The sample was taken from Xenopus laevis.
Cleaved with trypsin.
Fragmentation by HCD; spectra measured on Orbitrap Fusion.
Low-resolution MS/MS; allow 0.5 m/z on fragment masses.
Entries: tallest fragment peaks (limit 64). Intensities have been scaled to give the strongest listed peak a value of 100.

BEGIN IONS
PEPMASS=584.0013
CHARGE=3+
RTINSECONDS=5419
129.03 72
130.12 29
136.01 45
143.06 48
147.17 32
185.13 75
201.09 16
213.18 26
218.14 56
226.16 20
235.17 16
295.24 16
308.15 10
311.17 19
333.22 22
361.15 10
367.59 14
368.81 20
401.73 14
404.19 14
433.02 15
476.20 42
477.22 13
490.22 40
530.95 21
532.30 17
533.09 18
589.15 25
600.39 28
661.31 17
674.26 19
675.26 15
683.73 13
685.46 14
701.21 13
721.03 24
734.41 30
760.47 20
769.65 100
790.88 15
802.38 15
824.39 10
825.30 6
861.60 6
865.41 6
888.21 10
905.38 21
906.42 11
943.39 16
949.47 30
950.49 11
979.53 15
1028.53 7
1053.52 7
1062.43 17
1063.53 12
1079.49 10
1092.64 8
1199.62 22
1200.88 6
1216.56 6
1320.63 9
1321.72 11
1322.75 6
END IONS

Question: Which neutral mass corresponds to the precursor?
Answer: 1748.982 Da, from (m/z − 1.00728) × 3.

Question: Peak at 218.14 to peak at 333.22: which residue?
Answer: Taking the difference yields 115.08, in agreement with aspartate (D), residue mass 115.03.

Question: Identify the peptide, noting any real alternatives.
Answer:
1) VLPAGLHIFQDLIDAK 0.99

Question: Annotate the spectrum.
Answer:
* 129.03 = y1-H2O
* 147.17 = y1
* 185.13 = a2
* 201.09 = y2-NH3
* 213.18 = b2
* 218.14 = y2
* 333.22 = y3
* 401.73 = b8²⁺ or y7²⁺
* 600.39 = y10²⁺
* 674.26 = y6
* 685.46 = y12²⁺
* 721.03 = y13²⁺
* 760.47 = y14-H2O²⁺
* 769.65 = y14²⁺
* 802.38 = y7
* 949.47 = y8
* 950.49 = y8 iso1
* 1062.43 = y9
* 1063.53 = y9 iso1
* 1199.62 = y10

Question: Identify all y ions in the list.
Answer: y1, y2, y3, y6, y7, y8, y9, y10, y12, y13 and y14.

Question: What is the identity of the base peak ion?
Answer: The signal at m/z 769.65 is annotated y14²⁺: the last 14 residues (PAGLHIFQDLIDAK), charge 2+.

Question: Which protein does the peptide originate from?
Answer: ubiquitin carboxyl-terminal hydrolase 40 isoform X1 (usp40.L, A0A1L8EWK0), residues 585 to 600.